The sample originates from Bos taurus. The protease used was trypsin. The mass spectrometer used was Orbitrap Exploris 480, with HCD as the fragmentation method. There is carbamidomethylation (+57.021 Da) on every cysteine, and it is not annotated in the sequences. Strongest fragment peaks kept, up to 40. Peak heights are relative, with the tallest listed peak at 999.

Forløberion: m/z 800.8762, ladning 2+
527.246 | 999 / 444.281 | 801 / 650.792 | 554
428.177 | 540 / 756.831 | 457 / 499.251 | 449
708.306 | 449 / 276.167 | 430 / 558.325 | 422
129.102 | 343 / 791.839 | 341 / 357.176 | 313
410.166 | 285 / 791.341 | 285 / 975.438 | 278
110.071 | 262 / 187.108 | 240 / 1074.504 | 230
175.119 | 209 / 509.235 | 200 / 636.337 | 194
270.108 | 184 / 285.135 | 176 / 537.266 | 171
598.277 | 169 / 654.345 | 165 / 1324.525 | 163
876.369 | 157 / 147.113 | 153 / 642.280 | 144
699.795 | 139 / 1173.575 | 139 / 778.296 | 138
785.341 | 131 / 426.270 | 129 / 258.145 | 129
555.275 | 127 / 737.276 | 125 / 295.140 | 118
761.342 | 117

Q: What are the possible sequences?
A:
* PGDGTVVVDEQQDNK, very high, 99%

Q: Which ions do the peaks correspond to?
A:
129.102,y1-H2O
147.113,y1
258.145,internal-GTV
270.108,b3
410.166,b5-H2O
428.177,b5
499.251,a6
509.235,b6-H2O
527.246,b6
761.342,y6
876.369,y7
975.438,y8
1074.504,y9
1173.575,y10